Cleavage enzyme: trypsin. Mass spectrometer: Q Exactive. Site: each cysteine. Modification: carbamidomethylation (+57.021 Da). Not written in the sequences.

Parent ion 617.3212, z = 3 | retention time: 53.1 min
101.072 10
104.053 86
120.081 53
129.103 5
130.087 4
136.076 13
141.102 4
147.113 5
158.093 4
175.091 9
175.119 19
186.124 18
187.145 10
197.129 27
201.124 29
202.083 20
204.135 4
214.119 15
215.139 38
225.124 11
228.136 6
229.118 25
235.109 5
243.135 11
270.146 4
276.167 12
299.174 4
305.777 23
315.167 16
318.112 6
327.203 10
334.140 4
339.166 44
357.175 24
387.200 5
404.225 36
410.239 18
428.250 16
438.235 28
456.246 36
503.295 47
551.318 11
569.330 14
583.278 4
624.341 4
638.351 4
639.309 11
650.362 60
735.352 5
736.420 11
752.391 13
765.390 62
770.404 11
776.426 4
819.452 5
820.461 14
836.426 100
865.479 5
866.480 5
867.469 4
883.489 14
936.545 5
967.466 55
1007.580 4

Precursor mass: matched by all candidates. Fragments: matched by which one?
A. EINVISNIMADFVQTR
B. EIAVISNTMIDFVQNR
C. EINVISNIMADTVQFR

Candidate A. Ion types: b and y; matched: 14 for A, 2 for B and 11 for C.

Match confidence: 99%
Peak labels: 101.072: imm(Q) | 104.053: imm(M) | 120.081: imm(F) | 158.093: y1-NH3+ | 175.119: y1+ | 186.124: int. NV-CO | 201.124: int. IS | 202.083: int. SN | 214.119: int. NV | 215.139: a2+ | 225.124: b2-H2O+ | 228.136: int. IN | 243.135: b2+ | 276.167: y2+ | 315.167: int. ISN | 318.112: int. MAD | 327.203: int. INV | 334.140: int. ADF | 339.166: b3-H2O+ | 357.175: b3+ | 387.200: y3-NH3+ | 404.225: y3+ | 428.250: a4+ | 438.235: b4-H2O+ | 456.246: b4+ | 503.295: y4+ | 551.318: b5-H2O+ | 569.330: b5+ | 638.351: b6-H2O+ | 650.362: y5+ | 752.391: b7-H2O+ | 765.390: y6+ | 770.404: b7+ | 836.426: y7+ | 865.479: b8-H2O+ | 866.480: b8-H2O+ isotope | 883.489: b8+ | 967.466: y8+